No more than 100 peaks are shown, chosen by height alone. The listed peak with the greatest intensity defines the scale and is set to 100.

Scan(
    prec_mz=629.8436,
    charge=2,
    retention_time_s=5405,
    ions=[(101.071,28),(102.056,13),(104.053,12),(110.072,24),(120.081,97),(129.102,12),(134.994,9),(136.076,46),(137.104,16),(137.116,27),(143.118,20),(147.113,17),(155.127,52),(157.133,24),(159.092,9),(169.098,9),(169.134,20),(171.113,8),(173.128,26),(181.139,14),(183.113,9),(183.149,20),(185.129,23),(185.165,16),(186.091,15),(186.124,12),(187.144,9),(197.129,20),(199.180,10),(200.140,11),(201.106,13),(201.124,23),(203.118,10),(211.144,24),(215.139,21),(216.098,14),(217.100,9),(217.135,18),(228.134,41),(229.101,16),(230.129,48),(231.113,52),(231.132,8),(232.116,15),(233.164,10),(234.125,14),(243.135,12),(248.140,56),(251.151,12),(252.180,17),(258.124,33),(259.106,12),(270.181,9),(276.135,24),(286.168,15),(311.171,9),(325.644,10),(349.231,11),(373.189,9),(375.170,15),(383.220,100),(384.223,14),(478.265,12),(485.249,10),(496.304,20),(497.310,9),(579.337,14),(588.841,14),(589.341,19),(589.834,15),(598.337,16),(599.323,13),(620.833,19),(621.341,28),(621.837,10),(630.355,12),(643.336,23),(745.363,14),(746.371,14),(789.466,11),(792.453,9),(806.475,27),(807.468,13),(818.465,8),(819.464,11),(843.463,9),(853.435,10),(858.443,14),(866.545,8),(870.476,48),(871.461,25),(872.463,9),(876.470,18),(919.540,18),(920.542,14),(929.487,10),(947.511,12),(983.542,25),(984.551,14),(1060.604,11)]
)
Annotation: y1 +K[+8.0142] 155.13, y2 +M 286.17, y3 +P 383.22, y4 +L 496.30, y5 +M[+15.9949] 643.34, y7 +NL 870.48, b2 +QF 276.14, b7 876.47, y1-H2O 137.12, y7-CH4SO 806.48, y7-NH3 853.44, b2-H2O 258.12, b2-NH3 259.11, b4-H2O 485.25, b5-H2O 598.34, b5-NH3 599.32, b6-H2O 745.36, a1 101.07, a2 248.14, p-H2O^2 620.83, internal NLM[+15.9949] 375.17, imm. M 104.05, imm. F 120.08, y3 isotope 384.22, y4 isotope 497.31
Assignment: QFINLM[+15.9949]LPMK[+8.0142]
Reliability: almost certain, 99%
Other contenders: none close
Modifications: oxidation on M6 and a heavy SILAC label on K10
Molecular formula: C51[13C]6H95N11[15N]2O14S2
Share of listed intensity explained: 37%
Organism: Homo sapiens
Observed mass: 1257.673 Da

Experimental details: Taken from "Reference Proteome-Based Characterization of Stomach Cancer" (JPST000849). Sample source (organism): Homo sapiens. Sample conditions: strain: SNU-1; material: cells; health: stomach cancer; fraction: fraction 7. Enzyme used for proteolysis: trypsin. Spectra from Q Exactive, fragmentation method HCD.